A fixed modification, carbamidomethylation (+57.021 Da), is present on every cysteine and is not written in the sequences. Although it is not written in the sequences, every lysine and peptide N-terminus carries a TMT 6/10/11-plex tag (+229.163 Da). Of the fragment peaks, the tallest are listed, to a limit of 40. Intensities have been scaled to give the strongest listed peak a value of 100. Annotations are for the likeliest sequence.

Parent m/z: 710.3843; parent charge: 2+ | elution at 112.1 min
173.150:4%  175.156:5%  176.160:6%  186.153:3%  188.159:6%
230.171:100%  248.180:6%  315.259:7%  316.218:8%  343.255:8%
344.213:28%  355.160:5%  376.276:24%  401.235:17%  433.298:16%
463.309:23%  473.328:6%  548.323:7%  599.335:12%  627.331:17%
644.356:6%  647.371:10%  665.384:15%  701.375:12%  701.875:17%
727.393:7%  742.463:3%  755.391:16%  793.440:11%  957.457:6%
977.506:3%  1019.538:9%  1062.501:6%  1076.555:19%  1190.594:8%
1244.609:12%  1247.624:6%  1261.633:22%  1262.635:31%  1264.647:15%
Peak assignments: whole tag at 230.171, a1 at 316.218, b1 at 344.213, internal PEQ at 355.160, y1 at 376.276, b2 at 401.235, y2 at 463.309, a4 at 599.335, b4 at 627.331, y3-H2O at 647.371, y3 at 665.384, parent-H2O(2+) at 701.375, parent-NH3(2+) at 701.875, a5 at 727.393, b5 at 755.391, y4 at 793.440, b6 at 957.457, y6 at 1019.538, y7 at 1076.555
Suggested sequence: NGPEQW(+15.99)SK (probable)
Mods: oxidation on W6
Chemical formula: C57[13C]8H100N14[15N]2O19
Theoretical neutral mass: 1418.7560 Da
Intensity explained: 66%
Bond coverage: 6 of 7
Taxon: Homo sapiens
Measured neutral mass: 1418.754 Da
Order not shown by the fragments: P3-E4

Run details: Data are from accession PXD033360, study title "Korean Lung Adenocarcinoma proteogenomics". The sample originates from Homo sapiens. Recorded for this sample: material: lung tissue; clinical group: never-smoker lung adenocarcinoma without EGFR or ALK alteration; extract: tryptic peptides, high-pH reversed-phase fraction, global proteome; fraction: 16. Cleaved with trypsin. Note that the data were acquired on Q Exactive with HCD fragmentation.